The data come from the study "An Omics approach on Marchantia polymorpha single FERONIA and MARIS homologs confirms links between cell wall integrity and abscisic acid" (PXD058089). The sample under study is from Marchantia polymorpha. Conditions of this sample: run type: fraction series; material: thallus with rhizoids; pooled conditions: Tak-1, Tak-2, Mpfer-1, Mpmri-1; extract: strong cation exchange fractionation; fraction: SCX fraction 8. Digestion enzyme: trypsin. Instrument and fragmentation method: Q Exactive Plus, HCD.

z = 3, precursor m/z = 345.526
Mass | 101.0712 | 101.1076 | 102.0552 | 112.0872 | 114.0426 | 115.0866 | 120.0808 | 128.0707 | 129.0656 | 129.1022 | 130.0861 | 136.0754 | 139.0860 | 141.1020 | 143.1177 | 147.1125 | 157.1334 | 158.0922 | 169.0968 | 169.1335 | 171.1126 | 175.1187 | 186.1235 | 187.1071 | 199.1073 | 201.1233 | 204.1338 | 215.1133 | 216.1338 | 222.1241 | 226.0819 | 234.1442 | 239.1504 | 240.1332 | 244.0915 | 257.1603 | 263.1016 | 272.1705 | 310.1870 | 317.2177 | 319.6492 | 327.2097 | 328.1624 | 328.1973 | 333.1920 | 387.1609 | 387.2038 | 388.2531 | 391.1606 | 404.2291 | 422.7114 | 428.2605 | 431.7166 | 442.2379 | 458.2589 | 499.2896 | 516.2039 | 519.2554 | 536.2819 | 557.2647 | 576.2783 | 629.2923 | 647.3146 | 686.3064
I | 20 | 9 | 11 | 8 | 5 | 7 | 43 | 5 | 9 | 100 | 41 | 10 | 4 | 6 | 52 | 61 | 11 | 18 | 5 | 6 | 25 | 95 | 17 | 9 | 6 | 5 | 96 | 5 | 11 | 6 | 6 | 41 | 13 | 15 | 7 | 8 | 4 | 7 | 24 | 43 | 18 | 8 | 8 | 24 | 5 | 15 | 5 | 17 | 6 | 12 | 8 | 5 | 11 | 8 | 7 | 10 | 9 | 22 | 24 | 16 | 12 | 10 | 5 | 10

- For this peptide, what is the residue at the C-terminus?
  The residue is lysine (K).

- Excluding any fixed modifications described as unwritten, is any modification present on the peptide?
  No, none.

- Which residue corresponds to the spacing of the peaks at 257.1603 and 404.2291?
  The observed gap, 147.0688, agrees with the residue mass of phenylalanine (F), 147.0684.

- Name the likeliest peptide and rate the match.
  KQFDQAIGK (almost certain)

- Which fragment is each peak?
  101.0712  Imm-Q
101.1076  a1+
120.0808  b2-H2O++
129.1022  y1-H2O+
130.0861  y1-NH3+
147.1125  y1+
186.1235  y2-H2O+
187.1071  y2-NH3+
204.1338  y2+
239.1504  b2-H2O+
240.1332  b2-NH3+
257.1603  b2+
317.2177  y3+
387.2038  b3-NH3+
388.2531  y4+
391.1606  int QFD
404.2291  b3+
499.2896  y5-NH3+
519.2554  b4+
647.3146  b5+

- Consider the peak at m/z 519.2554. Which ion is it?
  The annotation at m/z 519.2554 is b4+, which stands for the first 4 residues (KQFD), charge 1+.